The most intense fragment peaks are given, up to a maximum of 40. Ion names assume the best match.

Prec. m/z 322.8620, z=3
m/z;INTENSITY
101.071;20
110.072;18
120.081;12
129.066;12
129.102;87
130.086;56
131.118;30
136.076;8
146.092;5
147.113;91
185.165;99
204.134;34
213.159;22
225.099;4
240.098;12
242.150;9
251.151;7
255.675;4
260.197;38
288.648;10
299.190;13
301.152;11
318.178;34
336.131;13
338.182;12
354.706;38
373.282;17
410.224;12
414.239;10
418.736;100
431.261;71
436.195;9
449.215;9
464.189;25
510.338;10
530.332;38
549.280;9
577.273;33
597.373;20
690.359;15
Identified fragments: imm. Q 101.071, imm. H 110.072, y1-H2O 129.102, y1-NH3 130.086, y1 147.113, internal SH 225.099, b2 242.150, internal HL 251.151, y4^2 255.675, y2 260.197, b5-H2O^2 288.648, y5^2 299.190, internal SHL 338.182, y6-NH3^2 354.706, y3 373.282, y7-NH3^2 418.736, y4 510.338, b5-NH3 577.273, y5 597.373, b6-NH3 690.359
Leading candidate: LQQSHLLK
Match confidence: 0.98
Formula: C43H75N13O12
Error: -1.7 ppm
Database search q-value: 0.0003
Neutral mass: 965.564 Da
Order not fixed by the main ion series: L1-Q2

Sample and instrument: The protein sample was treated with trypsin for digestion. Acquisition instrument: Q Exactive.